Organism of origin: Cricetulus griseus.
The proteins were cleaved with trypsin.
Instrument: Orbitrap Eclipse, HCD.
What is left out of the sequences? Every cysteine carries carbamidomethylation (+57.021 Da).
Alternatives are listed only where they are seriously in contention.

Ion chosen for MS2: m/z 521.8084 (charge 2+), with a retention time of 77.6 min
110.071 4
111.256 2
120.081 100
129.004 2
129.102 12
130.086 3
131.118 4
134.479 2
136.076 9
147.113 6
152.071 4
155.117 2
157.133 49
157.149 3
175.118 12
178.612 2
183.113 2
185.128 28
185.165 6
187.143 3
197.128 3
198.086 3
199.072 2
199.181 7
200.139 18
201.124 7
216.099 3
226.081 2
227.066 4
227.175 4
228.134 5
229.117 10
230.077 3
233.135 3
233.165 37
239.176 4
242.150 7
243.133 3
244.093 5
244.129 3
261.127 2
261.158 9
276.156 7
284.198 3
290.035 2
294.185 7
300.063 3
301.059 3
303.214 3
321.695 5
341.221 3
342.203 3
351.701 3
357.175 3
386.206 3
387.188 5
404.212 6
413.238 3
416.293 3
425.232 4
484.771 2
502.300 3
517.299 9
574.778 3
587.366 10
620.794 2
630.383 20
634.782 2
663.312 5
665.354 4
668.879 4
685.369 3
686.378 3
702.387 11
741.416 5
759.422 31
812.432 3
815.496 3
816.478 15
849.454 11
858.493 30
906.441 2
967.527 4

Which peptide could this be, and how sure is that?
ALVELLQEK
Posterior probability: 0.99

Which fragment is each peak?
y1-H2O+ (129.102), y1-NH3+ (130.086), y1+ (147.113), a2+ (157.133), b2+ (185.128), y2+ (276.156), b3+ (284.198), internal LVE (342.203), y3-H2O+ (386.206), y3-NH3+ (387.188), y3+ (404.212), b4+ (413.238), y4+ (517.299), y5+ (630.383), y6-H2O+ (741.416), y6+ (759.422), y7+ (858.493)

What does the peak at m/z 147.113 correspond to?
m/z 147.113 is due to y1+, that is, the last residue (K), charge 1+.

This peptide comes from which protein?
Rho guanine nucleotide exchange factor 2 (Arhgef2, G3HGA3), residues 649 to 657.

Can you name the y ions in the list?
y1, y2, y3, y4, y5, y6 and y7.

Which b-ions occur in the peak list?
b2, b3 and b4.